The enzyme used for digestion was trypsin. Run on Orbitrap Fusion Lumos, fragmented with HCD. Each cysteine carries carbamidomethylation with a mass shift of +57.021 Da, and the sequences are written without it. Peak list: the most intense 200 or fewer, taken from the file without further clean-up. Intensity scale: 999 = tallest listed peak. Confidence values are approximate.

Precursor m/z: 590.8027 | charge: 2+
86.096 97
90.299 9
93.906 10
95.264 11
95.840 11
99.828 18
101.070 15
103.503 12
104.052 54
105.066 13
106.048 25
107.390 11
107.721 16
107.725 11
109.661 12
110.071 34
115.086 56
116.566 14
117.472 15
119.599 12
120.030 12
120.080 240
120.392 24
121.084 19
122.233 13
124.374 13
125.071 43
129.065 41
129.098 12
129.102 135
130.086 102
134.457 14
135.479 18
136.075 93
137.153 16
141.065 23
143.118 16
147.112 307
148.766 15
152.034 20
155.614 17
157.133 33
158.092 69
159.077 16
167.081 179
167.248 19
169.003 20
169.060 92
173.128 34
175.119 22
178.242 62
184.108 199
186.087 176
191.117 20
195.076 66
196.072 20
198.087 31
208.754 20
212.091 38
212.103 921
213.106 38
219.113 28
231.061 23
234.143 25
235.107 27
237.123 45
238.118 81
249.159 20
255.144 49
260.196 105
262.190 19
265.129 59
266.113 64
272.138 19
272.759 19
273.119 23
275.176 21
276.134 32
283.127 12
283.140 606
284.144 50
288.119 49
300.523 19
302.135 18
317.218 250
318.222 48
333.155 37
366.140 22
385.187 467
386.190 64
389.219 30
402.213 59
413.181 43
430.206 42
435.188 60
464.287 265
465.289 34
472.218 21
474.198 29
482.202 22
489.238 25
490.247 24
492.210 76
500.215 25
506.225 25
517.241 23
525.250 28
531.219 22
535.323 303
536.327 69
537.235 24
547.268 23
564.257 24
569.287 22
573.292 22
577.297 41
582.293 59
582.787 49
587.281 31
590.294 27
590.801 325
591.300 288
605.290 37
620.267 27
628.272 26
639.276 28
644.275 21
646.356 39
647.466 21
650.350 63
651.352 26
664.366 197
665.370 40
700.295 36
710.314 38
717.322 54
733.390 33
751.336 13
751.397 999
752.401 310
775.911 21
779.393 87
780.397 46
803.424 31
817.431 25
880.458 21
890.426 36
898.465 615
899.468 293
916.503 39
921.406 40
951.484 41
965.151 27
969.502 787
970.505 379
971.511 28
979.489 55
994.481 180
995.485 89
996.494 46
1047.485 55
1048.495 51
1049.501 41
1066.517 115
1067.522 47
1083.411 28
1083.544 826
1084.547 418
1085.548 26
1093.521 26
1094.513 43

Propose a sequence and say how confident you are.
PNAFSEAFGIK (99%)

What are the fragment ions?
- 86.096: immonium L/I
- 120.080: immonium F
- 121.084: immonium F 13C
- 129.102: y1-H2O
- 130.086: y1-NH3
- 147.112: y1
- 158.092: internal-NA-CO
- 184.108: a2
- 186.087: internal-NA
- 191.117: internal-AF-CO
- 195.076: b2-NH3
- 212.103: b2
- 213.106: b2 13C
- 219.113: internal-AF
- 235.107: internal-FS
- 255.144: a3
- 260.196: y2
- 265.129: b3-H2O
- 266.113: b3-NH3
- 276.134: internal-AFG
- 283.140: b3
- 284.144: b3 13C
- 288.119: internal-SEA
- 317.218: y3
- 318.222: y3 13C
- 333.155: internal-NAF
- 389.219: internal-AFGI
- 402.213: a4
- 413.181: b4-NH3
- 430.206: b4
- 435.188: internal-AFSE
- 464.287: y4
- 465.289: y4 13C
- 500.215: b5-NH3
- 517.241: b5
- 535.323: y5
- 536.327: y5 13C
- 582.293: precursor-NH3++
- 590.801: precursor++
- 591.300: precursor++ 13C
- 628.272: b6-H2O
- 646.356: y6-H2O
- 664.366: y6
- 665.370: y6 13C
- 700.295: b7-NH3
- 717.322: b7
- 733.390: y7-H2O
- 751.397: y7
- 752.401: y7 13C
- 880.458: y8-H2O
- 898.465: y8
- 899.468: y8 13C
- 921.406: b9
- 951.484: y9-H2O
- 969.502: y9
- 970.505: y9 13C
- 971.511: y9 13C2
- 1066.517: y10-NH3
- 1067.522: y10-NH3 13C
- 1083.544: y10
- 1084.547: y10 13C
- 1085.548: y10 13C2

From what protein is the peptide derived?
Acid phosphatase (PhoC, O87188), residues 96 to 106 (shared; other genes: 8).

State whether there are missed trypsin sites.
None present.

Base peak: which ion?
m/z 751.397 is assigned as y7, that is, the last 7 residues (SEAFGIK), charge 1+.

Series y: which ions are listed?
y1, y2, y3, y4, y5, y6, y7, y8, y9 and y10.